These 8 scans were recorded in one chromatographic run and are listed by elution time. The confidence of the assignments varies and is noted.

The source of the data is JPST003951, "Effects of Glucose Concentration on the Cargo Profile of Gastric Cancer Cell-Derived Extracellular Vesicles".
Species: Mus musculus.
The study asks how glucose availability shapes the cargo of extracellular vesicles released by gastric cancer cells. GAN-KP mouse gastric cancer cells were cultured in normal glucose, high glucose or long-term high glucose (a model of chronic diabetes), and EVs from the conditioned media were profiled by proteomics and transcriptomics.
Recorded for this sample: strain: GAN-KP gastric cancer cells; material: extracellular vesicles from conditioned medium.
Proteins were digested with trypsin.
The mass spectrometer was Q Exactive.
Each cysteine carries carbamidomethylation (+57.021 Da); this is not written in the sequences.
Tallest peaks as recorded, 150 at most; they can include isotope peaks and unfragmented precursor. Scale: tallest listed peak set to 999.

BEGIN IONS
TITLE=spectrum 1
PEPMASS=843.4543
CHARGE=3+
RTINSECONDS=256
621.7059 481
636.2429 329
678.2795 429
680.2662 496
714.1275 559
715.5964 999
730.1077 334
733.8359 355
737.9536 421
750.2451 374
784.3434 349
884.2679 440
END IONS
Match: none found

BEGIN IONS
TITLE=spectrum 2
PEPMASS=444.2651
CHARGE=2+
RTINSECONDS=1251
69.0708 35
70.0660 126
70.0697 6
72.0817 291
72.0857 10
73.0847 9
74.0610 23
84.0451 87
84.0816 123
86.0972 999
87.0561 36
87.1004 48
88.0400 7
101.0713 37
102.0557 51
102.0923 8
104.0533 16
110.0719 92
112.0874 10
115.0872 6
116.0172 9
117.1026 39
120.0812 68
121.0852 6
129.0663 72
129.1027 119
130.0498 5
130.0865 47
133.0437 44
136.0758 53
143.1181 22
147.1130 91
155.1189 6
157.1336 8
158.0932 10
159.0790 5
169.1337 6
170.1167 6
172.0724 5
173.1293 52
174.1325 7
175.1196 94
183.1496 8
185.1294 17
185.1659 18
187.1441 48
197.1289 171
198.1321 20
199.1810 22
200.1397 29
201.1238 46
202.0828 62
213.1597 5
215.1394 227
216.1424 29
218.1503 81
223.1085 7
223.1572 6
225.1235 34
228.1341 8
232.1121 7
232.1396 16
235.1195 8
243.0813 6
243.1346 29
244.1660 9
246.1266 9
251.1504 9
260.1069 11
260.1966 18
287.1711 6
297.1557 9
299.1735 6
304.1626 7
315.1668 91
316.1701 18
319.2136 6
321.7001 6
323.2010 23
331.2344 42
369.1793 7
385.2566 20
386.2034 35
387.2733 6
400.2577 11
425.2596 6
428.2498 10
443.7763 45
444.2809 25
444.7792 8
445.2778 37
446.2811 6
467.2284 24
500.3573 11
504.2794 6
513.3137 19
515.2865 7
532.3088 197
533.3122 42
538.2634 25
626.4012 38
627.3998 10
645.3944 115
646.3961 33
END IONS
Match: EIISNLAK
ID confidence: 75%
Interpreted peaks: 147.1130 y1 | 218.1503 y2 | 331.2344 y3 | 532.3088 y5 | 645.3944 y6 | 323.2010 y6^2+ | 243.1346 b2 | 129.1027 y1-H2O | 130.0865 y1-NH3 | 200.1397 y2-H2O | 201.1238 y2-NH3 | 428.2498 y4-NH3 | 515.2865 y5-NH3 | 225.1235 b2-H2O | 102.0557 a1 | 215.1394 a2 | 157.1336 int. LA-CO | 185.1294 int. LA | 202.0828 int. SN | 228.1341 int. NL | 297.1557 int. ISN-H2O | 299.1735 int. NLA | 315.1668 int. ISN | 386.2034 int. SNLA | 84.0451 imm(E-H2O) | 84.0816 imm(K-NH3) | 86.0972 imm(L/I) | 87.0561 imm(N) | 87.1004 imm(L/I) 13C | 216.1424 a2 13C | 316.1701 int. ISN 13C | 533.3122 y5 13C | 646.3961 y6 13C

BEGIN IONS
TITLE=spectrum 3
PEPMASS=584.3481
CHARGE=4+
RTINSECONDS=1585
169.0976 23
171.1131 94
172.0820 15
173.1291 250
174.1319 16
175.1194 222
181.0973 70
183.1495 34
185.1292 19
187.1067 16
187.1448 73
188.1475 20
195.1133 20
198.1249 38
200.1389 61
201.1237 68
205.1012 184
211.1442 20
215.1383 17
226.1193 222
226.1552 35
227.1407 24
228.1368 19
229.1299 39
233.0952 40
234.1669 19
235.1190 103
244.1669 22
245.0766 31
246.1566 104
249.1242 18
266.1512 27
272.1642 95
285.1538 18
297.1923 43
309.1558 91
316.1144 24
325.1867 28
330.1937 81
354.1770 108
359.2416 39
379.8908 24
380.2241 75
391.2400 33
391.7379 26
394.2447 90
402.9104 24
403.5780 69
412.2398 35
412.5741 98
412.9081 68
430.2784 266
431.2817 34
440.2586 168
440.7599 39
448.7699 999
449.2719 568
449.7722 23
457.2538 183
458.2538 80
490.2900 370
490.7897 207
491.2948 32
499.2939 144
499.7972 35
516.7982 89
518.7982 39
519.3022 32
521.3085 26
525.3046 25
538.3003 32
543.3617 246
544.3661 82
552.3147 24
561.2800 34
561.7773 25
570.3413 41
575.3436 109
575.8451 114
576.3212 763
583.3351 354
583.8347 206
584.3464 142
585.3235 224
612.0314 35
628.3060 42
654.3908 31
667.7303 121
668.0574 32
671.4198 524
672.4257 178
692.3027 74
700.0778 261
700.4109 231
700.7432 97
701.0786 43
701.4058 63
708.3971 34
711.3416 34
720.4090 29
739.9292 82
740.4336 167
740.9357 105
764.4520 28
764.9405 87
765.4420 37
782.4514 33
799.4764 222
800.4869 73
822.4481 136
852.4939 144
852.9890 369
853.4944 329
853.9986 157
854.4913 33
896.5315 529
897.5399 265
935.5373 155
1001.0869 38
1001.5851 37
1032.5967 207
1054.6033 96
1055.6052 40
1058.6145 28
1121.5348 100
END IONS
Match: unknown

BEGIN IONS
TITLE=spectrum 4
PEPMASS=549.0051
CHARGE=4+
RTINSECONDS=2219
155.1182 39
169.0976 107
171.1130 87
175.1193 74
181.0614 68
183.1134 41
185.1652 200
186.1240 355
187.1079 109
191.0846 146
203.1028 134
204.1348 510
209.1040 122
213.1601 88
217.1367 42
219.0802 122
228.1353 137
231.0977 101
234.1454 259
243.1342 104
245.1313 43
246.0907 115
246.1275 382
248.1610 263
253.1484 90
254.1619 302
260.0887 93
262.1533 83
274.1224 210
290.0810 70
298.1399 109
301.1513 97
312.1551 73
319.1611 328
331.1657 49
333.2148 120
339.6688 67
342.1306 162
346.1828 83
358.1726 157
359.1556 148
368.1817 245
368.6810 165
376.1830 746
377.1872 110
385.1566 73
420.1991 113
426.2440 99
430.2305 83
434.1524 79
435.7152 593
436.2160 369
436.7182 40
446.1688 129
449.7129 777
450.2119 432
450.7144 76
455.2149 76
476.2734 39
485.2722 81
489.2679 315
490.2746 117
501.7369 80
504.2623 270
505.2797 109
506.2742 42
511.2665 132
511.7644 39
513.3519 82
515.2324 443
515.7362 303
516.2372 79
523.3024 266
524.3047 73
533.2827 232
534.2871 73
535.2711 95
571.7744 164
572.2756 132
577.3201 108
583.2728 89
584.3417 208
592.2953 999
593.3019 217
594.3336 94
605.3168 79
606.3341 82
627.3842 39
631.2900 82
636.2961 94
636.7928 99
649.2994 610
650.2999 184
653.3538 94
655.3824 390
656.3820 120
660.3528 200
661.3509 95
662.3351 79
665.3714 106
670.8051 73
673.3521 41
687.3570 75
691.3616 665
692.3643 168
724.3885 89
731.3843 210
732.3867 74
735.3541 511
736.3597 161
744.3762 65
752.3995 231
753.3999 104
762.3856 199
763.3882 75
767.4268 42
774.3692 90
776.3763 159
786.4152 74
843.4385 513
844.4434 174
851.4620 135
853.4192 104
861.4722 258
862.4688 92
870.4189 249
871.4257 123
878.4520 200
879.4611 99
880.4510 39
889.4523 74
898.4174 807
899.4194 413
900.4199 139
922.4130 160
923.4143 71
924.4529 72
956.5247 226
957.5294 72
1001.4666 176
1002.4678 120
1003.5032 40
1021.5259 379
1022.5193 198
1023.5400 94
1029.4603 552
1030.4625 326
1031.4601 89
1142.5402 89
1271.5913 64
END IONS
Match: unassigned

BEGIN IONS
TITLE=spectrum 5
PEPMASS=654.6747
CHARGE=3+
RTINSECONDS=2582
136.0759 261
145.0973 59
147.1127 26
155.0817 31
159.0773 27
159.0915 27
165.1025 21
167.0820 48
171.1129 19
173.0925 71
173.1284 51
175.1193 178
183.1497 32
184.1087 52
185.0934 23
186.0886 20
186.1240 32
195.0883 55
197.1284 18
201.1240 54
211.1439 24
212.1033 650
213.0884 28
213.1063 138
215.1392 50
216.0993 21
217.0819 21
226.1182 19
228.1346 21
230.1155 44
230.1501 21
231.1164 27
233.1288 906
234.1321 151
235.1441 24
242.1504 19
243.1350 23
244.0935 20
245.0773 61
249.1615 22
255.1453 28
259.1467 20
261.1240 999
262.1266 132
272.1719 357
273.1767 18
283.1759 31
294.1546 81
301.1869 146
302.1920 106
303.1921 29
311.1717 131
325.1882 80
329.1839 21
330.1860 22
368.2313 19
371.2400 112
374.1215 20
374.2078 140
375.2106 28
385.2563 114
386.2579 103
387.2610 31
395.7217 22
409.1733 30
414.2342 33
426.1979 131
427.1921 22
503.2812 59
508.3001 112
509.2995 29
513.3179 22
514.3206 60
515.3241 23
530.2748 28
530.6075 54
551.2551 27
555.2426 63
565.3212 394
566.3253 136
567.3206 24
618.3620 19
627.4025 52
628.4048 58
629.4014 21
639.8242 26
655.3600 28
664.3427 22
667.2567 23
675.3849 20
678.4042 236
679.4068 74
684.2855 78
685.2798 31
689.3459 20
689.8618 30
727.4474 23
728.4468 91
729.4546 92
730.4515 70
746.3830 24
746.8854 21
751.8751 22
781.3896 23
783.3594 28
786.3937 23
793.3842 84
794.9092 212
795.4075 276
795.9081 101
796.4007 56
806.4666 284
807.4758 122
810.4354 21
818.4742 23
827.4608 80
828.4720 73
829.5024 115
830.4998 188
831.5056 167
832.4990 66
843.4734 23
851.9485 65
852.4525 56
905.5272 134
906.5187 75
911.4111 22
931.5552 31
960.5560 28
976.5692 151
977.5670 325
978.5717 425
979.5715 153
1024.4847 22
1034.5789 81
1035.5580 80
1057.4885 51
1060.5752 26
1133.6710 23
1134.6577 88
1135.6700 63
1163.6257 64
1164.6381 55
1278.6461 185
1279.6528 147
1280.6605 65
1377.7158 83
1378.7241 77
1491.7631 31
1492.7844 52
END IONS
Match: none found

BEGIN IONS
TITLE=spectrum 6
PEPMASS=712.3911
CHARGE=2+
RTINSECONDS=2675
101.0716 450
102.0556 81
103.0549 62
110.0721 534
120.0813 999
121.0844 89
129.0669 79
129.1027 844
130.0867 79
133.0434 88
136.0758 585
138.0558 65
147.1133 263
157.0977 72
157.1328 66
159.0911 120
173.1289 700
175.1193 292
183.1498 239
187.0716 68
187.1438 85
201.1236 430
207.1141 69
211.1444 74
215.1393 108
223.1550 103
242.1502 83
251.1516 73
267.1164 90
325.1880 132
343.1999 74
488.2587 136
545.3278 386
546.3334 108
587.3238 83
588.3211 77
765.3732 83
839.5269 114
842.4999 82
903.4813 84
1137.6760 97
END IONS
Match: none found

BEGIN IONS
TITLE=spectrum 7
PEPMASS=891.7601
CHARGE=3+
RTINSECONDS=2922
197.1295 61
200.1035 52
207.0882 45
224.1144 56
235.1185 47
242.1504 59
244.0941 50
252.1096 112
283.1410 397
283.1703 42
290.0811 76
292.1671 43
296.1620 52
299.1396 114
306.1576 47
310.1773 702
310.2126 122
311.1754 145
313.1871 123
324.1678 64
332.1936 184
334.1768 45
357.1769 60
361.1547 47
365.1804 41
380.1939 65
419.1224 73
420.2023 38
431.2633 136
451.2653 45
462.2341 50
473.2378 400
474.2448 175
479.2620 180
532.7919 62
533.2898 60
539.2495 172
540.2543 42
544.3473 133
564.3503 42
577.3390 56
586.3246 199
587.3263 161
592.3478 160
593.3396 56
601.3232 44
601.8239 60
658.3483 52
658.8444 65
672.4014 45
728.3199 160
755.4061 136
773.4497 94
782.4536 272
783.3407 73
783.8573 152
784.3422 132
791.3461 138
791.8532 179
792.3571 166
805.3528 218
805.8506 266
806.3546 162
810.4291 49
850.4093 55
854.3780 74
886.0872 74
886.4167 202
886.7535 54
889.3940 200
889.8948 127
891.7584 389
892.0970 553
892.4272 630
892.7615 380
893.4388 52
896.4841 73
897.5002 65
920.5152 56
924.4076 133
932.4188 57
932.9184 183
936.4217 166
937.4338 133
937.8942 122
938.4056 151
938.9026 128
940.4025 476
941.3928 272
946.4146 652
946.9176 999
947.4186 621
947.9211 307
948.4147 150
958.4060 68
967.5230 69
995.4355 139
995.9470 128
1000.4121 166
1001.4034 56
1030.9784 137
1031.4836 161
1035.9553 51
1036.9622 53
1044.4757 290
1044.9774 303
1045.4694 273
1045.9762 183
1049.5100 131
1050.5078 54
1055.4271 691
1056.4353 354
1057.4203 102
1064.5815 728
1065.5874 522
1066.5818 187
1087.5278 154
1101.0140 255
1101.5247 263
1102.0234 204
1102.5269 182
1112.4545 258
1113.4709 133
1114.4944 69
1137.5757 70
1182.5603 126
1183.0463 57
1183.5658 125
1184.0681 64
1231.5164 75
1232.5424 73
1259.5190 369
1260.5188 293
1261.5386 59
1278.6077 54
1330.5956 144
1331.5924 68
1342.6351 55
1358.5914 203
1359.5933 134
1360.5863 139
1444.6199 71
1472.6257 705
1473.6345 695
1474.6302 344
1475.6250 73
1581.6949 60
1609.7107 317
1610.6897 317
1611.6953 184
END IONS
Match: no confident match

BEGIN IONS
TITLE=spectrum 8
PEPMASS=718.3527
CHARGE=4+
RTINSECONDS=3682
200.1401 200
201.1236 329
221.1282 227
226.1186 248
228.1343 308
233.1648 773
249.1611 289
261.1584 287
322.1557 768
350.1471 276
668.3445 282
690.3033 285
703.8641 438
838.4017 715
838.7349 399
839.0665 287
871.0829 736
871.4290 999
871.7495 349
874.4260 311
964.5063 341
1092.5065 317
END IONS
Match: unidentified